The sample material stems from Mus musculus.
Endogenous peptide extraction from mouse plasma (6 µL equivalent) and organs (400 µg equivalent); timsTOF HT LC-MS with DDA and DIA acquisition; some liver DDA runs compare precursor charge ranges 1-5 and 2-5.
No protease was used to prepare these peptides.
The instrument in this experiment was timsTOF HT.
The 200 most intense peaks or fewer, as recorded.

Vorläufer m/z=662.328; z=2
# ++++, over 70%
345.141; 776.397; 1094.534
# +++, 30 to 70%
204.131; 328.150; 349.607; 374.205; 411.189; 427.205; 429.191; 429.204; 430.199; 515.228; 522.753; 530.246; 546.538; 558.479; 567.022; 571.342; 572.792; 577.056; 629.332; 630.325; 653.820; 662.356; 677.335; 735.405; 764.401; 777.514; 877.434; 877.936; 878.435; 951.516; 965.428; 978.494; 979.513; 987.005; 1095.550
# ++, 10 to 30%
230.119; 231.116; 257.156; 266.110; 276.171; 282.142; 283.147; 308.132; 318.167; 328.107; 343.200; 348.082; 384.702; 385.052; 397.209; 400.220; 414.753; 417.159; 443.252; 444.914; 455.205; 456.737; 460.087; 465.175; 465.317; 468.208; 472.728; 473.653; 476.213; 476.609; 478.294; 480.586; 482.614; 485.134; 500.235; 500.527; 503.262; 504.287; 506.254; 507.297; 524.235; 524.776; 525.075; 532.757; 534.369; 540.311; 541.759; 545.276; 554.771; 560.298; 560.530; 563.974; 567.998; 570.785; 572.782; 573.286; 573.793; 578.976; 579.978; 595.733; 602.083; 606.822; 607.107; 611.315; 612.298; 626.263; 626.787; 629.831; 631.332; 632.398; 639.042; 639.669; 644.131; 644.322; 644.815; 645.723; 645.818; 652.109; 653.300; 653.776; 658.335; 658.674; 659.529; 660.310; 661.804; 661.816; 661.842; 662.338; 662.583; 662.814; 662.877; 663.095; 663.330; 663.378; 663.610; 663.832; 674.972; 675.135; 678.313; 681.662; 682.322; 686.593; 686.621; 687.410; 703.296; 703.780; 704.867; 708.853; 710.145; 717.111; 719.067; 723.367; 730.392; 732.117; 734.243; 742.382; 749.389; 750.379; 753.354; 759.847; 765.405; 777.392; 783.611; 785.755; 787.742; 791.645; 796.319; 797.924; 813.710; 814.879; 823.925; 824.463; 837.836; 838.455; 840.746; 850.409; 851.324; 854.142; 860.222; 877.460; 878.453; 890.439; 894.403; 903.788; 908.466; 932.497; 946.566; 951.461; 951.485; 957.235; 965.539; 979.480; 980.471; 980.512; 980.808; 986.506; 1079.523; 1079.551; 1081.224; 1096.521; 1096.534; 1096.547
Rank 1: (ac)-TTTTTFKGVDPN
Reliability: near certain
Elemental formula: C57H90N14O22; Theoretical neutral mass: 1322.6354 Da; Bond coverage: 7 of 11; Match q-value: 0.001; Protein: Jupiter microtubule associated homolog 1 (Jpt1, P97825); Residues whose order the peaks leave open: T1-T2, K7-V9, P11-N12
Explained peaks: 318.167 = a3, 328.150 = b3-H2O, 345.141 = y3, 400.220 = internal KGVD, 429.204 = b4-H2O, 530.246 = b5-H2O, 611.315 = y6-H2O, 612.298 = y6-NH3, 629.332 = y6, 653.820 = prec-NH3 2+, 776.397 = y7, 877.434 = y8, 878.435 = y8 isotope, 951.516 = a9, 978.494 = y9, 979.513 = b9, 980.512 = b9 isotope, 1079.523 = y10, 1094.534 = b10